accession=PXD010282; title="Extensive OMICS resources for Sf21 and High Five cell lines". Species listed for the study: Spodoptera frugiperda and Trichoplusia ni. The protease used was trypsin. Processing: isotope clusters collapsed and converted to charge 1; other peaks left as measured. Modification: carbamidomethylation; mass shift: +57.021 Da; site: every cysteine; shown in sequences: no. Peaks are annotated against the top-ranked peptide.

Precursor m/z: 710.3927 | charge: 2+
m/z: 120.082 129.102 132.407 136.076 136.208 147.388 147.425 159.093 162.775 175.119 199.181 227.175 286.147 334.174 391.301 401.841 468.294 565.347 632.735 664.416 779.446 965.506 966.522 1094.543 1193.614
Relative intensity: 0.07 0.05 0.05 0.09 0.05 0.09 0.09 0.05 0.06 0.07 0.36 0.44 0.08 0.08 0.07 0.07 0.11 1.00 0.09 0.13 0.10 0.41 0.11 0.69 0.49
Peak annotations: 175.119 y1 +R, 468.294 y4 +PPV, 565.347 y5 +P, 664.416 y6 +V, 779.446 y7 +D, 965.506 y9 +GE, 1094.543 y10 +E, 1193.614 y11 +V, 227.175 b2 +IL, 199.181 a2
Top candidate: ILVEGEDVPPPVR
How sure: very strong
Modified residues: none
Molecular formula: C64H106N16O20
Share of listed intensity explained: 77%
Bond coverage: 8 of 12
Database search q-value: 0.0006
Species: Trichoplusia ni
Precursor neutral mass: 1418.771 Da
Order taken from the database: G5-E6, P10-V12